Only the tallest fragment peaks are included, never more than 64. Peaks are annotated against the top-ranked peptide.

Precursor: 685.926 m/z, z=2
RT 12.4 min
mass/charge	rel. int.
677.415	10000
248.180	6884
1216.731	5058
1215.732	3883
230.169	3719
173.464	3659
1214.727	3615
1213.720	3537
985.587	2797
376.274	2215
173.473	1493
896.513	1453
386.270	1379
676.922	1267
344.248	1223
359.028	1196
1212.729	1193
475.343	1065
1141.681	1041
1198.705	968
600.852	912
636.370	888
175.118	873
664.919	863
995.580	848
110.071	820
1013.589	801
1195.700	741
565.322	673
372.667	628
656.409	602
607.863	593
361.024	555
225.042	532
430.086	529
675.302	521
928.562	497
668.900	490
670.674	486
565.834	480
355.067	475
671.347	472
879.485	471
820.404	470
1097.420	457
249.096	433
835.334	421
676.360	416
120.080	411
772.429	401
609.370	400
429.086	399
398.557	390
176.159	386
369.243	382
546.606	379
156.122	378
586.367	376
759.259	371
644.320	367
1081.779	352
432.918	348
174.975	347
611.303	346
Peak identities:
376.274	y1
475.343	y2
928.562	y6
985.587	y7
386.270	b1
896.513	b6
995.580	b7
636.370	b4-H2O
879.485	b6-NH3
676.922	p-H2O++
677.415	p-NH3++
230.169	whole tag
Plausible peptides:
1) [TMT6plex]-RGPNIEVK[TMT6plex], probable, 90%
PTMs: a TMT 6/10/11-plex tag on the N-terminus and a TMT 6/10/11-plex tag on K8
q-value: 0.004
Protein match: Uncharacterized protein (CTHT_0063730, G0SEH1)
Protein positions: 128-135
Organism: Chaetomium thermophilum
Observed mass: 1369.837 Da

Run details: The specimen is from Thermochaetoides thermophila. Sample details: strain: CGMCC 3.17990; material: mycelium; medium: CCM medium; time: 3 days growth; temperature: 30, 50 and 55 °C mixed in one TMT set; fraction: 12. The protein sample was treated with trypsin for digestion. Acquisition: HCD on Q Exactive Plus.